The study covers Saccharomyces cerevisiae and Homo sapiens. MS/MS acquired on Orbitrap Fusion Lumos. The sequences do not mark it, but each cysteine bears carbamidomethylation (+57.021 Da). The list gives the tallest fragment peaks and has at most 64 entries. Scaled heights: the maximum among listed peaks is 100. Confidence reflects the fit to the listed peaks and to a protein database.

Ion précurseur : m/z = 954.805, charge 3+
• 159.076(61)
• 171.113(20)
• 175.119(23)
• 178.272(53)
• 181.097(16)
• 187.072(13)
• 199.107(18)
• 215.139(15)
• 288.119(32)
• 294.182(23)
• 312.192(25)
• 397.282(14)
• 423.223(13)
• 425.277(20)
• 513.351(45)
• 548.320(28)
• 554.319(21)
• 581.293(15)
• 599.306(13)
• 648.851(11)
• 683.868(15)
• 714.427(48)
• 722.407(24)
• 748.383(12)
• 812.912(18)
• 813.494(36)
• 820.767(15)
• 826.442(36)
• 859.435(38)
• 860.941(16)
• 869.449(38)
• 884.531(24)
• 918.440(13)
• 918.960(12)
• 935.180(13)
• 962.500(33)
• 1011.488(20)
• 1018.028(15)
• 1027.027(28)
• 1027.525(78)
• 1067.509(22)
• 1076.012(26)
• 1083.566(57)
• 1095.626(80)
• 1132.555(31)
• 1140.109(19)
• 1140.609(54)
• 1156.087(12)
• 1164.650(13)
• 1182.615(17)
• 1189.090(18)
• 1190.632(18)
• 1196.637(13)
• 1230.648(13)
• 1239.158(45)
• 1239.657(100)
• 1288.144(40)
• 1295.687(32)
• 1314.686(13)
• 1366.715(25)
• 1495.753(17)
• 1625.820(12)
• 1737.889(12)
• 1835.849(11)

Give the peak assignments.
175.119  y1
513.351  y4
714.427  y6
813.494  y7
884.531  y8
1095.626  y10
548.320  y10^2+
918.440  y16^2+
1011.488  y18^2+
1076.012  y19^2+
1132.555  y20^2+
1189.090  y21^2+
1288.144  y23^2+
159.076  b2
288.119  b3
599.306  b6
1027.525  b10
1140.609  b11
1164.650  y11-H3PO4
1295.687  y12-H3PO4
1366.715  y13-H3PO4
683.868  y13-H3PO4^2+
748.383  y14-H3PO4^2+
812.912  y15-H3PO4^2+
1737.889  y16-H3PO4
869.449  y16-H3PO4^2+
962.500  y18-H3PO4^2+
1027.027  y19-H3PO4^2+
1083.566  y20-H3PO4^2+
1140.109  y21-H3PO4^2+
1190.632  y22-H3PO4^2+
1239.158  y23-H3PO4^2+
581.293  b6-H2O
171.113  int(AV)
181.097  int(PT-H2O)
187.072  int(GE)
199.107  int(PT)
215.139  int(TL)
294.182  int(PTL-H2O)
312.192  int(PTL)
425.277  int(PTLL)
554.319  int(PTLLE)
1239.657  y23-H3PO4^2+ 13C

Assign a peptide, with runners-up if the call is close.
* TGEPTLLESVLEEAMS[Phospho]PNAVSNPLKR	99%

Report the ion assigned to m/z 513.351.
You are looking at y4 at m/z 513.351, which corresponds to the last 4 residues (PLKR), charge 1+.

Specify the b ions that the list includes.
b2, b3, b6, b10 and b11.

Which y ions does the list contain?
y1, y4, y6, y7, y8, y10, y16, y18, y19, y20, y21 and y23.